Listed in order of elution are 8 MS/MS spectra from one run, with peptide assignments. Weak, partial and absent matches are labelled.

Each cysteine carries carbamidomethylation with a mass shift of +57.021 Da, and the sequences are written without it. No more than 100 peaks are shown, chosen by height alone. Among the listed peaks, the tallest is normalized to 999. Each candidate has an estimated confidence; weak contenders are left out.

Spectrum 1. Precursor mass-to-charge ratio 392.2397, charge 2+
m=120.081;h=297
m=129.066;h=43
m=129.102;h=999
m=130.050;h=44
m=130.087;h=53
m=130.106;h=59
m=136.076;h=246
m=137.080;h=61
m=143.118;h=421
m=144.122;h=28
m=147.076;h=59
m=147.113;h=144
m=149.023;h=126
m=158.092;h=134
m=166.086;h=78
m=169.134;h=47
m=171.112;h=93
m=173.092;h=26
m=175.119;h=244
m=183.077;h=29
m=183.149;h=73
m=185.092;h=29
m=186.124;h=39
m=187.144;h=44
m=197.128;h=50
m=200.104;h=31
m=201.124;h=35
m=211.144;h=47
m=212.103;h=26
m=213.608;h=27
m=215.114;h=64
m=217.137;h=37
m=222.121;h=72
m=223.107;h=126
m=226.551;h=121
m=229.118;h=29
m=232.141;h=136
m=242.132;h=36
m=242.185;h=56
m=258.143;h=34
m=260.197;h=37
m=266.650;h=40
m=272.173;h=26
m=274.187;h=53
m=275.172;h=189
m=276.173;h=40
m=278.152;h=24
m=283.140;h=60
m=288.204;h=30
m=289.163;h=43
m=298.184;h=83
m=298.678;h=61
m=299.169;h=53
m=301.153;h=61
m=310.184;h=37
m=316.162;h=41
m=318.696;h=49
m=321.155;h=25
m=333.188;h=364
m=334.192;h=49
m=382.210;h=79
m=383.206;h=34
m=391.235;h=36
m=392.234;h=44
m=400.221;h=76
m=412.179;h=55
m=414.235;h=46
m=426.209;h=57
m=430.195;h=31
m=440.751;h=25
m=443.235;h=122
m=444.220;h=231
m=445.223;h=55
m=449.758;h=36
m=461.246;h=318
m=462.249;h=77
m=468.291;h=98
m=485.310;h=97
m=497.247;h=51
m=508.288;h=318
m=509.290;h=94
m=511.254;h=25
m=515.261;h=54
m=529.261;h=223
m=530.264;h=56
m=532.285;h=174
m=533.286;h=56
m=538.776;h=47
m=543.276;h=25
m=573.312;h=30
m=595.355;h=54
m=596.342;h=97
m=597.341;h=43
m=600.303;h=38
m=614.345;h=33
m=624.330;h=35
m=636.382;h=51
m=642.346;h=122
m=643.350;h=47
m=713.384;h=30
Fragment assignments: -
Sequence: no reliable match

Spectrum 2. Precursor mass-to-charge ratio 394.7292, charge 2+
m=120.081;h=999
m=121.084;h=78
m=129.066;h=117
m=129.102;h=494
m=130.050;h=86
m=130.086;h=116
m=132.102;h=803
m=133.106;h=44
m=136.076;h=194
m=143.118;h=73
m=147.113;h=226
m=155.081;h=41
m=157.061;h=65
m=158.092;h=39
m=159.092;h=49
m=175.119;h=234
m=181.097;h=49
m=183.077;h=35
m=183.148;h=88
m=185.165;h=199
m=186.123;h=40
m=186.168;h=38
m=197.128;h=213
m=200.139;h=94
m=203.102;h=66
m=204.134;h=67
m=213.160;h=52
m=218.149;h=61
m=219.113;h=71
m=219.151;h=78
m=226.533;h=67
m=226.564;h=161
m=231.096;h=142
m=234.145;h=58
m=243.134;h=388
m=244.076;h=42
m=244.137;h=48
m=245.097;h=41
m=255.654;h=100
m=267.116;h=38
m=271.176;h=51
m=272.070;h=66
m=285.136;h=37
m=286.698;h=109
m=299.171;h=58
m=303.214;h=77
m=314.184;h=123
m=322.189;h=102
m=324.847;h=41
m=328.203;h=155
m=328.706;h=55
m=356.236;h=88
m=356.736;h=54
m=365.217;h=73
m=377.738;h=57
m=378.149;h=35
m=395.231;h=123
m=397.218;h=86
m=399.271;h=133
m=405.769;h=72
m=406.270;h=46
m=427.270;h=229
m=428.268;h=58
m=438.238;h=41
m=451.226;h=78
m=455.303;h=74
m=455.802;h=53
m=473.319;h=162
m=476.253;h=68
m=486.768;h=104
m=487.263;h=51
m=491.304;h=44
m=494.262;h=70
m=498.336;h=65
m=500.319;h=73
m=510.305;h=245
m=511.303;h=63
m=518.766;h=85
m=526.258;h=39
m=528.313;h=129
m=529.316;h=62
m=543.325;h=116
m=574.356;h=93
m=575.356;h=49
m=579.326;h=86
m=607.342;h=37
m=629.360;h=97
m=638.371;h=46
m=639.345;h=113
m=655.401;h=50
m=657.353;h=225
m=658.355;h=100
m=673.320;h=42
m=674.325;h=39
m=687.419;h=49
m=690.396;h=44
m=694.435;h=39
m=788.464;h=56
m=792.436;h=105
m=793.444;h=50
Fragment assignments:
ion	m/z
y1 +L	132.102
b2 +KG	186.123
b4 +AG	314.184
b5 +I	427.270
b6 +T	528.313
b7 +E	657.353
y2-H2O	243.134
b6-H2O	510.305
b6-H2O²⁺	255.654
b7-H2O	639.345
a5	399.271
a6	500.319
a7	629.360
internal GAGI	299.171
y1 13C	133.106
y2-H2O 13C	244.137
b6 13C	529.316
b7 13C	658.355
Sequence: KGAGITEL [0.98]
Calculated mass: 787.4440 Da | Intensity explained: 28% | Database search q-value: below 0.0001

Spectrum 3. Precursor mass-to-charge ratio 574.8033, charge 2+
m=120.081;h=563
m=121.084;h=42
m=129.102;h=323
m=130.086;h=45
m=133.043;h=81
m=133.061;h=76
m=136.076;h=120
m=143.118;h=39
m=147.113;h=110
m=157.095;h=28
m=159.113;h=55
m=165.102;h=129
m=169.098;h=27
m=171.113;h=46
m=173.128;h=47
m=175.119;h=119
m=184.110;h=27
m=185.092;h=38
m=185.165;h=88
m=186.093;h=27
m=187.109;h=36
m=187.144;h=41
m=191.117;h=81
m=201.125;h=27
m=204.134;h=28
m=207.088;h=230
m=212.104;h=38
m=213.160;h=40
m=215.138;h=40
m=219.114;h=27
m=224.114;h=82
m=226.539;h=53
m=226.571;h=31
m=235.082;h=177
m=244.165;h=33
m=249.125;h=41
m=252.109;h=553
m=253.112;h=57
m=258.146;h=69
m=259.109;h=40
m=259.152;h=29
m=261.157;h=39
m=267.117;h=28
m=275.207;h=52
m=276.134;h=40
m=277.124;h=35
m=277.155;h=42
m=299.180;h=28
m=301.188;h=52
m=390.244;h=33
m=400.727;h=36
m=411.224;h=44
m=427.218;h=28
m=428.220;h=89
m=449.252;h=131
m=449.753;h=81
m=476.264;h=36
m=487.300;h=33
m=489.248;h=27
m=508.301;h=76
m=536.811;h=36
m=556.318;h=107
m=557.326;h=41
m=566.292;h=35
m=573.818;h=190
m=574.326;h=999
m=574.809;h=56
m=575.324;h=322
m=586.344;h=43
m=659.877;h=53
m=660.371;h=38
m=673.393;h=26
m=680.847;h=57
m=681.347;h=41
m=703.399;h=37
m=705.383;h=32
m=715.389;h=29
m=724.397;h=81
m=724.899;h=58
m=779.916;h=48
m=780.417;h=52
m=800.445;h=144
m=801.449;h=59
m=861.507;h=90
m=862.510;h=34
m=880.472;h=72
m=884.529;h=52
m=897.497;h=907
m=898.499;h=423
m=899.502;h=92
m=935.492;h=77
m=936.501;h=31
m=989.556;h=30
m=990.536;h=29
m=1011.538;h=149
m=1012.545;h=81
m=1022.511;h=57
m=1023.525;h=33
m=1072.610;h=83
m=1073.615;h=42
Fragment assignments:
ion	m/z
y1 +R	175.119
y4 +MGI	476.264
y7 +PNI	800.445
y7²⁺	400.727
y8 +P	897.497
y8²⁺	449.252
y9 +N	1011.538
b2 +HN	252.109
y8-NH3	880.472
b2-NH3	235.082
a2	224.114
prec-NH3²⁺	566.292
b2 13C	253.112
y8²⁺ 13C	449.753
y7 13C	801.449
y8 13C	898.499
y8 13C2	899.502
y9 13C	1012.545
Sequence: HNPPNIMGIR [0.99]
Calculated mass: 1147.5920 Da | Intensity explained: 34% | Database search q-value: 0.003

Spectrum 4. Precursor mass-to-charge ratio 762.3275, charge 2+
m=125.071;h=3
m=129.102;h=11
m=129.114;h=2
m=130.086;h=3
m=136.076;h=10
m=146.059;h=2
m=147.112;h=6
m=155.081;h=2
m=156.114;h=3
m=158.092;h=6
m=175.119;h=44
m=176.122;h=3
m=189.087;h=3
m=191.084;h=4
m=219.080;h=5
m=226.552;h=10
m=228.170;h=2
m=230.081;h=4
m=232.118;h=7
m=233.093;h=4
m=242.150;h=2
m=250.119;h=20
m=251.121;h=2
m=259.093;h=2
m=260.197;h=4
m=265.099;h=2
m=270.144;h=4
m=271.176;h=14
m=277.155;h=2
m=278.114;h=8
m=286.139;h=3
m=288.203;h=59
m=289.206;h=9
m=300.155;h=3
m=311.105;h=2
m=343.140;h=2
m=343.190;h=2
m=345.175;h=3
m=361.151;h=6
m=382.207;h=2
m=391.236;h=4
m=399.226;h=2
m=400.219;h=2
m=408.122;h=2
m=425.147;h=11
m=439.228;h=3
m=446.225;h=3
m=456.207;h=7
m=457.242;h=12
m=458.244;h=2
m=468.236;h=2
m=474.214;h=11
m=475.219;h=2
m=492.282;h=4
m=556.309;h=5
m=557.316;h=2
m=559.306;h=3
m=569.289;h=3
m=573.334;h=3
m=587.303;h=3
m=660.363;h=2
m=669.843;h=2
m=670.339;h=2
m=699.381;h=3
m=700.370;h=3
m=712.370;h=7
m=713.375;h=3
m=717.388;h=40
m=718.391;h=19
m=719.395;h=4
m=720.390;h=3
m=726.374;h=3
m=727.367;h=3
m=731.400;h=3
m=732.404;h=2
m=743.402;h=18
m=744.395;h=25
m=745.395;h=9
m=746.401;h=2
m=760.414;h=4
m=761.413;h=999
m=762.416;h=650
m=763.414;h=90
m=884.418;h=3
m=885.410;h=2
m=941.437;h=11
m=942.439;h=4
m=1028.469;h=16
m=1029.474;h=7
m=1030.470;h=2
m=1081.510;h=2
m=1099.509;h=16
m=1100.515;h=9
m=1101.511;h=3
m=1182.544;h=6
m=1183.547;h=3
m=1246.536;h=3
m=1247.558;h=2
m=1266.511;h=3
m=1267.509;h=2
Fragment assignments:
ion	m/z
y1 +K	147.112
y2 +L	260.197
y3 +M	391.236
y4 +T	492.282
y6 +GY	712.370
y8 +GD	884.418
y9 +G	941.437
y10 +S	1028.469
y11 +A	1099.509
y12 +M(ox)	1246.536
b2 +NY	278.114
b3 +M(ox)	425.147
y1-H2O	129.102
y1-NH3	130.086
y11-H2O	1081.510
y12-CH4SO	1182.544
b3-CH4SO	361.151
b3-NH3	408.122
a2	250.119
immonium Y	136.076
a2 13C	251.121
y6 13C	713.375
y9 13C	942.439
y10 13C	1029.474
y10 13C2	1030.470
y11 13C	1100.515
y11 13C2	1101.511
y12-CH4SO 13C	1183.547
Sequence: NYM(ox)ASGGDGYTMLK [0.99]
Calculated mass: 1522.6432 Da | Intensity explained: 8% | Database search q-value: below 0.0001

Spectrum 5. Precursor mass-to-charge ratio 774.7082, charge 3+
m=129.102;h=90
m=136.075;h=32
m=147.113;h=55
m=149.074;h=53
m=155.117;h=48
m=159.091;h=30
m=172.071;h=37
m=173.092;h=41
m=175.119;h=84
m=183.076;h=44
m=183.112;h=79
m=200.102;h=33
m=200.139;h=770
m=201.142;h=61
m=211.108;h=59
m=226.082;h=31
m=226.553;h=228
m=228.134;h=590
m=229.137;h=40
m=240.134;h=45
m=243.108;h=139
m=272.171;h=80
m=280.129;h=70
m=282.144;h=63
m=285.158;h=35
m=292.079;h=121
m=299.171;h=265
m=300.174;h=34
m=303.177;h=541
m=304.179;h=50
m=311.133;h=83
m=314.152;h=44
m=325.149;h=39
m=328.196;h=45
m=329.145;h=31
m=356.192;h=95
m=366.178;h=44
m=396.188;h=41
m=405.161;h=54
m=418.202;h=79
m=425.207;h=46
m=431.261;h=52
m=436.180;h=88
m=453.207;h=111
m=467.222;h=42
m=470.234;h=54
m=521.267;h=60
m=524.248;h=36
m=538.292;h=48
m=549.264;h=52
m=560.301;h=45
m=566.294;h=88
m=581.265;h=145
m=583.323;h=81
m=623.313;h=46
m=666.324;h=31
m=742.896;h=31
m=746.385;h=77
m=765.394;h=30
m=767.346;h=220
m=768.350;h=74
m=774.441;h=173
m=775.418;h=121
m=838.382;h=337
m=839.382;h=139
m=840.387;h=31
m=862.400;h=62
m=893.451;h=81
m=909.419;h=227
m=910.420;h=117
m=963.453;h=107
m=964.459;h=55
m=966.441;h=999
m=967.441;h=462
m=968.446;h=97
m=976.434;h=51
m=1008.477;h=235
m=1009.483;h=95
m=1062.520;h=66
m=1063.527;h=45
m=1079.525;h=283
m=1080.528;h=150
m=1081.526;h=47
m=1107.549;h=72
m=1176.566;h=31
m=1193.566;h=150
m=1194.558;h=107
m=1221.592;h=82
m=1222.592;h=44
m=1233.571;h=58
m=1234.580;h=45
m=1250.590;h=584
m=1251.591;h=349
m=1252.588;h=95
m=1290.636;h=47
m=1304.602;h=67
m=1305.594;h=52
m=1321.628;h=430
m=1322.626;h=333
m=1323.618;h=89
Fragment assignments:
ion	m/z
y1 +R	175.119
y2 +P	272.171
y7	862.400
y8 +T	963.453
y9 +V	1062.520
y11 +DI	1290.636
b2 +MC	292.079
b3 +L	405.161
y5-H2O²⁺	299.171
y8 13C	964.459
y9 13C	1063.527
Sequence: MCLVEVDGKDIVTSCTLQ(deam)PR [0.55]

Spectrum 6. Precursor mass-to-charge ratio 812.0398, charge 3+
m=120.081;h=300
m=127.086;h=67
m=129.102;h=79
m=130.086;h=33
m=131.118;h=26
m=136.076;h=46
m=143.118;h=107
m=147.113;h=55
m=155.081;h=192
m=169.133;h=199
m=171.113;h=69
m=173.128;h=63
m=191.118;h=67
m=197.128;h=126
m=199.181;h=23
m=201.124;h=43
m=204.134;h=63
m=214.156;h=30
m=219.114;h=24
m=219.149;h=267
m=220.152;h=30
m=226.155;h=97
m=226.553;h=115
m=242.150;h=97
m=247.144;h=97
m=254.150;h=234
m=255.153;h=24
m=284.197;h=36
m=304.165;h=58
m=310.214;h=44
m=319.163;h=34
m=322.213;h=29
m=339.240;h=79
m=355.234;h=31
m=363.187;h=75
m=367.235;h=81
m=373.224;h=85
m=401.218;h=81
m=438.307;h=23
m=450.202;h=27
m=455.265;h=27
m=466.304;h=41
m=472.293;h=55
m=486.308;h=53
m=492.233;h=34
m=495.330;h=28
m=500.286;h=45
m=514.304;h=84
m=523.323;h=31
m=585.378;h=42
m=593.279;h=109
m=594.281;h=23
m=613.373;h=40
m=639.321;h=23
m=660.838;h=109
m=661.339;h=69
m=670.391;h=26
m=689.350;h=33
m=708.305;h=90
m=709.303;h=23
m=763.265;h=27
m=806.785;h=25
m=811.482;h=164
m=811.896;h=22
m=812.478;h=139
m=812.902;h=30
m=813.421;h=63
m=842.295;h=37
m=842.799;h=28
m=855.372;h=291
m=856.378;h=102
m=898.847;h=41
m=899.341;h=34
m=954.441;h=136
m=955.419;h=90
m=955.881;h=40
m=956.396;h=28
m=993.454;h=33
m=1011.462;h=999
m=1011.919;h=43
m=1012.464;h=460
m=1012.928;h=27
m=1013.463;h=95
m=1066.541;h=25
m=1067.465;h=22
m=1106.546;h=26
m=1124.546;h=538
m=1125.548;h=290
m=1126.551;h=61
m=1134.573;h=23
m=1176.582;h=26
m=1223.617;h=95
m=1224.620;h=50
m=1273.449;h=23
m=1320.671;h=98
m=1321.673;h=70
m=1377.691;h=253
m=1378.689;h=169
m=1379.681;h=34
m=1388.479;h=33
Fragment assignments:
ion	m/z
y1 +K	147.113
y2 +G	204.134
y3 +N(deam)	319.163
y4 +M	450.202
y11	1273.449
y12 +D	1388.479
y13²⁺ +H	763.265
y14²⁺ +S	806.785
y15²⁺ +A	842.295
y16²⁺ +L	898.847
y18²⁺ +LL	1011.919
b2 +GI	171.113
b3 +L	284.197
y1-H2O	129.102
y1-NH3	130.086
a2	143.118
y15²⁺ 13C	842.799
y16²⁺ 13C	899.341
Sequence: GILQLLLASHDGDCTTCEMN(deam)GK [0.90]
Calculated mass: 2433.0974 Da | Intensity explained: 9% | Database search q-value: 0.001

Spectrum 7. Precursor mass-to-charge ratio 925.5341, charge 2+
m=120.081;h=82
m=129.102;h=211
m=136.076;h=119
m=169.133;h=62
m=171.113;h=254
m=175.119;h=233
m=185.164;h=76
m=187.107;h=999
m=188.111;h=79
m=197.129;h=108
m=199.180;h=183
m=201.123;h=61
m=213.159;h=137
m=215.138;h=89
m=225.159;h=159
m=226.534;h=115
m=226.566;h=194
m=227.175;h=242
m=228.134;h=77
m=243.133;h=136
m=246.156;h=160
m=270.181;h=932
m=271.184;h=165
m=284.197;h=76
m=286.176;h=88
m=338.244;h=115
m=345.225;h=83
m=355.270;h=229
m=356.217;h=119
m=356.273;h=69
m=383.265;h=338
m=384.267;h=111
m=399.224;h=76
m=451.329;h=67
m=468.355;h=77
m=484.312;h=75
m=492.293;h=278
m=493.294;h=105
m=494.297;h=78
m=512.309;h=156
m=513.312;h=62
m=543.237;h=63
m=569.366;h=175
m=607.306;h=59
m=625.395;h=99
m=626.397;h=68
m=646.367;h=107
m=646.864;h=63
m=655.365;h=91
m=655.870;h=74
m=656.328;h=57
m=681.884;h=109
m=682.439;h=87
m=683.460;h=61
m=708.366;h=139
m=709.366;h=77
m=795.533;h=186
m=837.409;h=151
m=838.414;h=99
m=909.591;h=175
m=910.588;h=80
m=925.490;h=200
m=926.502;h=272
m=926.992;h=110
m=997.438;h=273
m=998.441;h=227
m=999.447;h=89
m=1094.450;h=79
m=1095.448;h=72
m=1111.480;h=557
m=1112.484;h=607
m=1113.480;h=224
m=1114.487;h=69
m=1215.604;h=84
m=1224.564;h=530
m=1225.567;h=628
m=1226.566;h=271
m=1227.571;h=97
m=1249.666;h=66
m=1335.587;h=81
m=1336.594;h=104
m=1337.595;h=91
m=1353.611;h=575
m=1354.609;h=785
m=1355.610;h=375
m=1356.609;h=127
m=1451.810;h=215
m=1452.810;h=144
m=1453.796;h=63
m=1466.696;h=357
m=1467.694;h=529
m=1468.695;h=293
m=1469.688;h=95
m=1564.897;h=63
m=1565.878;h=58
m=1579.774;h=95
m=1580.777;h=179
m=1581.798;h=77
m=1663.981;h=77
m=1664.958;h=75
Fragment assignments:
ion	m/z
y2 +PA	187.107
y3 +V	286.176
b5	569.366
b6 +I	682.439
b7 +I	795.533
b8 +N	909.591
b12²⁺	655.365
b14 +AA	1451.810
b15 +I	1564.897
b16 +V	1663.981
b12-H2O²⁺	646.367
b13-H2O²⁺	681.884
y2 13C	188.111
b12-H2O²⁺ 13C	646.864
b12²⁺ 13C	655.870
b8 13C	910.588
b14 13C	1452.810
Sequence: KVDLIIINPTDSAAIVPA [0.99]
Calculated mass: 1849.0561 Da | Intensity explained: 16% | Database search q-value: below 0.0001

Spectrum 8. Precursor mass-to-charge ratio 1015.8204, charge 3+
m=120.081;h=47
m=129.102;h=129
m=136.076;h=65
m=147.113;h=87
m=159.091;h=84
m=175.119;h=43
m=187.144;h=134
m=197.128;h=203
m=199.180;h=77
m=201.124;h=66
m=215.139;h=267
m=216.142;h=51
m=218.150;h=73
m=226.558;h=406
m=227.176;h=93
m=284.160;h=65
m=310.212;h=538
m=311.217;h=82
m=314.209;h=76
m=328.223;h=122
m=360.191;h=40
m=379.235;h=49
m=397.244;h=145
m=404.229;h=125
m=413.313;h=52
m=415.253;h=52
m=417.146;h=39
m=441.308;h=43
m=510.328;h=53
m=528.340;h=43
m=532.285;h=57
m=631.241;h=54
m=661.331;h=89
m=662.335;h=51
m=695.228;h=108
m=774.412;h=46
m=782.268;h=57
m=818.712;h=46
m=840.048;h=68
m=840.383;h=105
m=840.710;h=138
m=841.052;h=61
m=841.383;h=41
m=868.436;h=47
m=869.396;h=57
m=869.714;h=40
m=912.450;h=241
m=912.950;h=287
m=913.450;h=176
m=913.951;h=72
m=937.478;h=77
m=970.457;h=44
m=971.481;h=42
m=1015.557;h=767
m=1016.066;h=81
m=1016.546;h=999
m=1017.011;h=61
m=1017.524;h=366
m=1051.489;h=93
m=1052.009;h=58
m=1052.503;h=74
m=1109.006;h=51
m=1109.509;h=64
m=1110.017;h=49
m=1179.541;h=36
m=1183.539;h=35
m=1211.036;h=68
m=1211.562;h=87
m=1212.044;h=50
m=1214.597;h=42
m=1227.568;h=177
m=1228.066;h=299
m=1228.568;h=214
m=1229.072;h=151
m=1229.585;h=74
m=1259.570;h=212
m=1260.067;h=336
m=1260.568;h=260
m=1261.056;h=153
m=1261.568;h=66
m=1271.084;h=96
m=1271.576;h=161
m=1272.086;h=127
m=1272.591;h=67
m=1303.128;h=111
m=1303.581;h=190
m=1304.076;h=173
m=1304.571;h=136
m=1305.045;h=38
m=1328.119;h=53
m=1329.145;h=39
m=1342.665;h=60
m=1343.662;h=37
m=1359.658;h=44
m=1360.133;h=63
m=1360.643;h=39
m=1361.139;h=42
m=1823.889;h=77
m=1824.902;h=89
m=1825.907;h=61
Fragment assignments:
ion	m/z
y1 +K	147.113
y2 +A	218.150
y3 +W	404.229
y4 +Q	532.285
y5 +E	661.331
y6 +I	774.412
y7 +Y	937.478
y15	1823.889
y15²⁺	912.450
y17²⁺ +YD	1051.489
y18²⁺ +D	1109.006
y20²⁺ +GM(ox)	1211.036
y21²⁺ +P	1259.570
b2 +LT	215.139
b3 +L	328.223
b4 +L	441.308
b5 +S	528.340
y1-H2O	129.102
y2-NH3	201.124
y21-CH4SO²⁺	1227.568
b2-H2O	197.128
b3-H2O	310.212
b5-H2O	510.328
a2	187.144
a4	413.313
internal LL-CO	199.180
internal LL	227.176
internal LLS	314.209
internal TLLS	415.253
internal PGM(ox)D	417.146
immonium Y	136.076
immonium W	159.091
b2 13C	216.142
b3-H2O 13C	311.217
y5 13C	662.335
y15²⁺ 13C	912.950
y15²⁺ 13C2	913.450
y15²⁺ 13C3	913.951
y18²⁺ 13C	1109.509
y18²⁺ 13C2	1110.017
y21-CH4SO²⁺ 13C	1228.066
y21-CH4SO²⁺ 13C2	1228.568
y21-CH4SO²⁺ 13C3	1229.072
y21²⁺ 13C	1260.067
y21²⁺ 13C2	1260.568
y15 13C	1824.902
y15 13C2	1825.907
Sequence: LTLLSPGM(ox)DYDPMRAQTAMYIEQWAK [0.98]
Calculated mass: 3044.4446 Da | Intensity explained: 49% | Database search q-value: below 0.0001

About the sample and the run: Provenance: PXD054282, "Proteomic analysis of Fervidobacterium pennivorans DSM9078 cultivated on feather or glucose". Sampled organism(s): Fervidobacterium pennivorans DSM 9078. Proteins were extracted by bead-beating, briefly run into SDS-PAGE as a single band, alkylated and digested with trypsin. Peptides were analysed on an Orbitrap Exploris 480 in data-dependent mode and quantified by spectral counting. The protein sample was treated with trypsin for digestion. What were the spectra measured on? Orbitrap Exploris 480.